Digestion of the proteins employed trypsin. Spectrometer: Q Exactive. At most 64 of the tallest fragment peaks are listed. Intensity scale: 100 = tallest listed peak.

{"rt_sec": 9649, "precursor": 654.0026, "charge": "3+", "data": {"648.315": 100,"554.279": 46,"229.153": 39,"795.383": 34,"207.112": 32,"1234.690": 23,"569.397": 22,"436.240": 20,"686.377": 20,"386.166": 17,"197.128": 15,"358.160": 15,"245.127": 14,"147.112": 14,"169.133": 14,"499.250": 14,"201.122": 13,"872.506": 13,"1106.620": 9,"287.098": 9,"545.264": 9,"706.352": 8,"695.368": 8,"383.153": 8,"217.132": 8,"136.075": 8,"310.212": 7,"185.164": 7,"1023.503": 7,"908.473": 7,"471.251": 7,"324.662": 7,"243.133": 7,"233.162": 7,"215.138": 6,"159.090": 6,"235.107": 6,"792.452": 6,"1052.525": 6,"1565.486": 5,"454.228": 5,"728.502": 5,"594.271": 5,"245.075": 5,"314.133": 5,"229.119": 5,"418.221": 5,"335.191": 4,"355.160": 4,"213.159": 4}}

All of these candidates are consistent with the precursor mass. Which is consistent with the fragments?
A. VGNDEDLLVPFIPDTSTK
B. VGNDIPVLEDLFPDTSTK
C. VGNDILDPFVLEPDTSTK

Answer: B

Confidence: 0.99
Annotated peaks: {"y(1)": 147.112, "internal-GND": 287.098, "internal-IPV": 310.212, "internal-PDT": 314.133, "y(6)++": 324.662, "y(3)": 335.191, "internal-LED": 358.160, "b(4)": 386.166, "y(4)": 436.240, "a(5)": 471.251, "b(5)": 499.250, "internal-PVLED": 554.279, "y(6)": 648.315, "b(7)": 695.368, "y(7)": 795.383, "y(8)": 908.473, "y(9)": 1023.503, "b(10)": 1052.525}